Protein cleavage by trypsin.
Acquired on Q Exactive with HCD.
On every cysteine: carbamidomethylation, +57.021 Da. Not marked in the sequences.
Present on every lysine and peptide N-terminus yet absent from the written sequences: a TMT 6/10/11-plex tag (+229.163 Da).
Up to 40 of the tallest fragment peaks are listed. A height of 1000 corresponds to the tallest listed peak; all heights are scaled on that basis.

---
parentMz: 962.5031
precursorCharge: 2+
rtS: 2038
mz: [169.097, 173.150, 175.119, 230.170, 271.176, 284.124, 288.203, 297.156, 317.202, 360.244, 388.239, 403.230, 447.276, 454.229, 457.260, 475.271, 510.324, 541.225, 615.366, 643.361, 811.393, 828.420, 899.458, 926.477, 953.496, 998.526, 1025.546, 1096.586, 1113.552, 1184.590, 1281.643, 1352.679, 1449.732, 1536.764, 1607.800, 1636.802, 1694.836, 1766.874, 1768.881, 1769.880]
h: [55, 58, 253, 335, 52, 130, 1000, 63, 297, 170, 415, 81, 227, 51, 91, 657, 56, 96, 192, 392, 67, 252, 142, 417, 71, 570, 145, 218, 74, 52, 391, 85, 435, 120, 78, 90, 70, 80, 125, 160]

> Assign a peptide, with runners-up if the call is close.
SASPAPADVAPAQEDLR
Reliability: 99%

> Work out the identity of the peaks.
y1 = 175.119; y2 = 288.203; y3 = 403.230; y7 = 828.420; y8 = 899.458; y9 = 998.526; y10 = 1113.552; y11 = 1184.590; y12 = 1281.643; y13 = 1352.679; y14 = 1449.732; y15 = 1536.764; y16 = 1607.800; b1 = 317.202; b2 = 388.239; b3 = 475.271; b5 = 643.361; b8 = 926.477; b9 = 1025.546; b10 = 1096.586; b15 = 1636.802; y2-NH3 = 271.176; y7-NH3 = 811.393; b3-H2O = 457.260; a2 = 360.244; a3 = 447.276; a5 = 615.366; precursor-H2O²⁺ = 953.496; int. PA = 169.097; int. PAD = 284.124; int. PAQ = 297.156; int. PADVA = 454.229; int. PAQED = 541.225; tag ion = 230.170

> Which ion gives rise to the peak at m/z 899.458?
The ion observed at m/z 899.458 is y8. It represents the last 8 residues (APAQEDLR), charge 1+.

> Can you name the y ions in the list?
y1, y2, y3, y7, y8, y9, y10, y11, y12, y13, y14, y15 and y16.

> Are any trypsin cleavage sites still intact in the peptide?
Zero.

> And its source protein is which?
Ras GTPase-activating protein-binding protein 1 (G3bp1, D3ZYS7), residues 229 to 245; number of other genes with the same peptide: 1.